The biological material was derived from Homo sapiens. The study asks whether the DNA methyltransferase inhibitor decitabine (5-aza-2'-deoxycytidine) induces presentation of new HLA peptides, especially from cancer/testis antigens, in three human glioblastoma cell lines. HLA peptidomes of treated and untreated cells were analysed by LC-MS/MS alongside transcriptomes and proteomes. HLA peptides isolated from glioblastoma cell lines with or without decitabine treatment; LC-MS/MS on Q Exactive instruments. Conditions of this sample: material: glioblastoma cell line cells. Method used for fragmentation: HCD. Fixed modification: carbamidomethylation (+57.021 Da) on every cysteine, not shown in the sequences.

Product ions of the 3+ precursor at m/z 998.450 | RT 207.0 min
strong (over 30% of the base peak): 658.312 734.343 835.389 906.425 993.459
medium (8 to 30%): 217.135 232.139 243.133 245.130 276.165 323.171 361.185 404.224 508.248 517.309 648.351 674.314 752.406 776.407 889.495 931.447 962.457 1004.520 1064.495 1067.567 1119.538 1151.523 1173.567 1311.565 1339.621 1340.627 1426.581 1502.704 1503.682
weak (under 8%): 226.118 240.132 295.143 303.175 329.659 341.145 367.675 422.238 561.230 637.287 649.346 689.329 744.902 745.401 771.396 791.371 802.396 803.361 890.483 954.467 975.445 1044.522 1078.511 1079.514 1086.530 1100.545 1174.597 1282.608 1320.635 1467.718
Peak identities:
ion	m/z
y2	232.139
b2	243.133
internal FF	295.143
internal PNE	341.145
y3	361.185
y6^2	367.675
y4	508.248
internal PNEGY	561.230
y5	637.287
internal PNEGYL	674.314
y6	734.343
y7	835.389
y8	906.425
b8	931.447
y9-H2O	975.445
y9	993.459
b9	1044.522
y10	1064.495
y11	1151.523
b10	1173.567
y12	1311.565
b11	1320.635
y13	1426.581
b12	1467.718
Likeliest peptide: LEKPNEGYLEFFVDCSASATPEFEGR as its M+1 isotope 0.90
Theoretical neutral mass: 2991.3597 Da
Protein: Exosome complex component RRP42 (EXOSC7, Q15024)
Protein's organism: Homo sapiens
Neutral mass: 2992.328 Da (M+1 peak)
Order taken from the database: L1-E2, K3-Y8, G25-R26